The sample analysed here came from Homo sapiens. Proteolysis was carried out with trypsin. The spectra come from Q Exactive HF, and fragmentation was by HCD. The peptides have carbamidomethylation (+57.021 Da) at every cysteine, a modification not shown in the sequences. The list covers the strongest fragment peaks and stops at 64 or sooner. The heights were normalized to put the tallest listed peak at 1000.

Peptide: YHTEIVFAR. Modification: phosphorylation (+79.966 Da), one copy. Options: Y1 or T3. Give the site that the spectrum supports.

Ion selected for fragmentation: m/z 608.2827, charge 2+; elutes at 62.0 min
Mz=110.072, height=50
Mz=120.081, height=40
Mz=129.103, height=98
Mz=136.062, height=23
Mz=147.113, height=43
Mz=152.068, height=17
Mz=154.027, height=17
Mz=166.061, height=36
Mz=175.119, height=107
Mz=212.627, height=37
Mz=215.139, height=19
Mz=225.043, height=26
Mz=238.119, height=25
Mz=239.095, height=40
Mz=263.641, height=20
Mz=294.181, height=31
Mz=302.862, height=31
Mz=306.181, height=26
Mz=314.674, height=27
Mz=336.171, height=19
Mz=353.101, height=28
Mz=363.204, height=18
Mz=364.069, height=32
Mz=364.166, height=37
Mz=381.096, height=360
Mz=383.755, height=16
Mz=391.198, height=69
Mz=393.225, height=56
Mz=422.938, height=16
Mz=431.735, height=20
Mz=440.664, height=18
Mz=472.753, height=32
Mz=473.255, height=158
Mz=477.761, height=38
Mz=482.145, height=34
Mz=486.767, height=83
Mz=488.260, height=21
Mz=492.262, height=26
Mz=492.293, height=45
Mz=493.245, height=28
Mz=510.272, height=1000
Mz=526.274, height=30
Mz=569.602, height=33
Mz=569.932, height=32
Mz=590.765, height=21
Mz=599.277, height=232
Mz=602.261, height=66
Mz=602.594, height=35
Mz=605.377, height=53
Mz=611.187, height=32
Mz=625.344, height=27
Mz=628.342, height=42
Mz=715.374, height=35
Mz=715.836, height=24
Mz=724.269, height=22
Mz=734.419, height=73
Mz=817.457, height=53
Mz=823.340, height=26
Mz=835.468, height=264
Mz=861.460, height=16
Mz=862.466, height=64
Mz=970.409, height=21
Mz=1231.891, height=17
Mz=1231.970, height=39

The signal assigned to b2 at 381.096, y8(2+) at 486.767 and y7 at 835.468 is compatible with Y1 and not with T3. The location is Y1: Y(+79.97)HTEIVFAR.

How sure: confident
Ions assigned:
* 110.072 = immonium H
* 120.081 = immonium F
* 175.119 = y1
* 353.101 = a2
* 381.096 = b2
* 393.225 = y3
* 477.761 = y8-H2O(2+)
* 482.145 = b3
* 486.767 = y8(2+)
* 492.293 = y4
* 599.277 = parent-H2O(2+)
* 605.377 = y5
* 611.187 = b4
* 724.269 = b5
* 734.419 = y6
* 817.457 = y7-H2O
* 823.340 = b6
* 835.468 = y7
* 970.409 = b7